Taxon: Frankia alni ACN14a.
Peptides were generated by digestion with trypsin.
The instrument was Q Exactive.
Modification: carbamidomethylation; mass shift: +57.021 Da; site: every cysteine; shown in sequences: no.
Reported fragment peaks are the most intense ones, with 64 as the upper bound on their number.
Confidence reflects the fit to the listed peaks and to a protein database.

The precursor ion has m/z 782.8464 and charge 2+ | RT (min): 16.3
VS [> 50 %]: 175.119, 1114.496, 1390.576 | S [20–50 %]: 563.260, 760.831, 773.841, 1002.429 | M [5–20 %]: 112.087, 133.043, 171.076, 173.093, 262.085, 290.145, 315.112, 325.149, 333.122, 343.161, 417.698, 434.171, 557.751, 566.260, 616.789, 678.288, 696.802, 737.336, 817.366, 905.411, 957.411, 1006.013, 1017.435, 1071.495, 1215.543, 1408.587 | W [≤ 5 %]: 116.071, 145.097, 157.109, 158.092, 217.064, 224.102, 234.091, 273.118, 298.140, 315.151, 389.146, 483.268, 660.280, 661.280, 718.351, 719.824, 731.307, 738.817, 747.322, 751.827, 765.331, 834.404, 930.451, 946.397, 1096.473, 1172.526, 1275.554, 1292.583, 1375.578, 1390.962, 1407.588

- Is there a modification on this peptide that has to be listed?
  No reportable modification.

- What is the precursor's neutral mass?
  1563.678 Da = 2 × (m/z − 1.00728).

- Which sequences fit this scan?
  ATCTPAERDCLDR
ID confidence: firm

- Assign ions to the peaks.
  175.12 y1, 1390.58 b12, 1114.50 y9-NH3, 563.26 y4, 773.84 parent-H2O^2+, 1002.43 b9, 315.11 b3-H2O, 133.04 imm C(cam), 557.75 y9-NH3^2+, 417.70 y6^2+, 566.26 y9^2+, 173.09 b2, 678.29 y5, 1215.54 y10-NH3, 333.12 b3, 262.09 internal TC, 696.80 y11^2+, 817.37 y6-NH3, 112.09 imm R-NH3, 616.79 y10^2+, 290.15 y2, 1017.44 y8-NH3, 434.17 b4, 145.10 a2, 298.14 internal PAE, 1275.55 b11, 747.32 y12^2+, 158.09 y1-NH3, 234.09 internal TC-CO, 731.31 b7, 946.40 y7-NH3, 1375.58 y11-NH3, 738.82 y12-NH3^2+, 273.12 y2-NH3, 660.28 y5-H2O, 157.11 y1-H2O